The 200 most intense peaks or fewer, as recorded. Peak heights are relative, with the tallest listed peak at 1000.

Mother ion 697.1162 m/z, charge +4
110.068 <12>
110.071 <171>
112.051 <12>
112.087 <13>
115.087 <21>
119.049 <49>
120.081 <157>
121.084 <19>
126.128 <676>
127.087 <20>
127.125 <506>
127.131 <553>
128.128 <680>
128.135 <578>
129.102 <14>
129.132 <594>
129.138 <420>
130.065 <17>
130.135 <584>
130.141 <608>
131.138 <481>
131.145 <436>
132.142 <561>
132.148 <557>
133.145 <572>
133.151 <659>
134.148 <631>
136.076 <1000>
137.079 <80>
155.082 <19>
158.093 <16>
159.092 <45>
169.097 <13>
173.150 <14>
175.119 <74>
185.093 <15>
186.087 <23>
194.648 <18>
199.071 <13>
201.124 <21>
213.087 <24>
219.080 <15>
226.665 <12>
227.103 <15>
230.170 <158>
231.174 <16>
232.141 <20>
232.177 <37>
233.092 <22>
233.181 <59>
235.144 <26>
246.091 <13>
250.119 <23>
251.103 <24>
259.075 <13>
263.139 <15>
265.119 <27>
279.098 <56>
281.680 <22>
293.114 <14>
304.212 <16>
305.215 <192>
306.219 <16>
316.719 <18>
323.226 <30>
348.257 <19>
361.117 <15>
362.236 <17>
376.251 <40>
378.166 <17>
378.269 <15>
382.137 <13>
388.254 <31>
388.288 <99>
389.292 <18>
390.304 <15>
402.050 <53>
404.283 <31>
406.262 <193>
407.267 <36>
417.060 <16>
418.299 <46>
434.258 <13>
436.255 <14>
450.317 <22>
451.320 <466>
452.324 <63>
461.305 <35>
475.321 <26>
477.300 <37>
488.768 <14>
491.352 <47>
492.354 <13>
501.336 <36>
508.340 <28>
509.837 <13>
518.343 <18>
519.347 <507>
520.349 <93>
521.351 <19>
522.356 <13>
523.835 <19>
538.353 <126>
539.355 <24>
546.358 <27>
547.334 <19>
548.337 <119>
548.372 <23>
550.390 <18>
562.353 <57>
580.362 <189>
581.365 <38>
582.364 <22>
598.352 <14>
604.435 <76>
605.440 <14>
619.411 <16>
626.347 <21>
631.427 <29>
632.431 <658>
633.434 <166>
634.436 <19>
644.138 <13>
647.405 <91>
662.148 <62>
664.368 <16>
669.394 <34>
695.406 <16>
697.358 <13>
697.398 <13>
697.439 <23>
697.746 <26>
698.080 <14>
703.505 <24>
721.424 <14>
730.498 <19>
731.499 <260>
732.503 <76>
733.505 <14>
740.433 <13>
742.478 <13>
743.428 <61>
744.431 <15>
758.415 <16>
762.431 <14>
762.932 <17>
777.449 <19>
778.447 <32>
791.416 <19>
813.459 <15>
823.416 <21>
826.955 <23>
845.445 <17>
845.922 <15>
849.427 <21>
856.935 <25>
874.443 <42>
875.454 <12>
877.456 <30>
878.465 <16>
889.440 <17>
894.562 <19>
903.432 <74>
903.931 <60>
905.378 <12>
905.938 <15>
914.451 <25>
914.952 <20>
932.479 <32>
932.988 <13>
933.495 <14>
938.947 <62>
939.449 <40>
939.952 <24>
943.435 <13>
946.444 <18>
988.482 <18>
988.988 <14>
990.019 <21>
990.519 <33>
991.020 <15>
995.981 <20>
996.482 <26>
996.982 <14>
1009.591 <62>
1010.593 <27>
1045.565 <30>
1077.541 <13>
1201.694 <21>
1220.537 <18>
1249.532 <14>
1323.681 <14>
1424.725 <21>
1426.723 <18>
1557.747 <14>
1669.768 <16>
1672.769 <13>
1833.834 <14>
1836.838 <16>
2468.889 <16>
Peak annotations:
- y1, 451.32
- y2, 580.36
- y3, 743.43
- y10 2+, 823.42
- y12 2+, 946.44
- b1, 406.26
- b2, 519.35
- b3, 632.43
- b4, 731.50
- b5, 894.56
- b6, 1009.59
- b10 2+, 762.43
- b11 2+, 826.96
- y2-H2O, 562.35
- y2-H2O 2+, 281.68
- y10-CH4SO 2+, 791.42
- y12-CH4SO 2+, 914.45
- b2-H2O, 501.34
- a1, 378.27
- a2, 491.35
- a3, 604.44
- a4, 703.51
- int(VY-CO), 235.14
- int(MN), 246.09
- int(YD-CO), 251.10
- int(VY), 263.14
- int(YE-CO), 265.12
- int(YD), 279.10
- int(YE), 293.11
- int(DMN), 361.12
- int(VYD), 378.17
- imm. R-NH3, 112.09
- imm. Y, 136.08
- whole tag, 305.22
- reporter, 126.13
- reporter, 127.13
- reporter, 127.13
- reporter, 128.13
- reporter, 128.14
- reporter, 129.13
- reporter, 129.14
- reporter, 130.14
- reporter, 130.14
- reporter, 131.14
- reporter, 131.15
- reporter, 132.14
- reporter, 132.15
- reporter, 133.15
- reporter, 133.15
- reporter, 134.15
- imm. Y isotope, 137.08
- whole tag isotope, 306.22
- b1 isotope, 407.27
- y1 isotope, 452.32
- a2 isotope, 492.35
- b2 isotope, 520.35
- b2 2nd isotope, 521.35
- b2 3rd isotope, 522.36
- y2 isotope, 581.37
- y2 2nd isotope, 582.36
- a3 isotope, 605.44
- b3 isotope, 633.43
- b3 2nd isotope, 634.44
- b4 isotope, 732.50
- b4 2nd isotope, 733.51
- y3 isotope, 744.43
- b10 2+ isotope, 762.93
- y12-CH4SO 2+ isotope, 914.95
- b6 isotope, 1010.59
Sequences that fit:
1. (tmtpro)-TLLVYDMNLREM(ox)ENYEK(tmtpro)	0.98
Modified residues: a TMTpro tag on the N-terminus, oxidation on M12 and a TMTpro tag on K17; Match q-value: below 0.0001; Source protein: THO complex subunit 7 (THOC7, Q6I9Y2); Protein positions: 67-83; Organism: Homo sapiens; Measured neutral mass: 2784.436 Da; Order not fixed by the main ion series: N8-R10, M12-N14

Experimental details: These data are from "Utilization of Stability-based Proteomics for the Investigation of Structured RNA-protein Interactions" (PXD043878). The sample material stems from Homo sapiens. The sample: strain: LNCaP; material: nuclear lysate. The digest was prepared with trypsin. These are HCD spectra acquired on Orbitrap Exploris 480.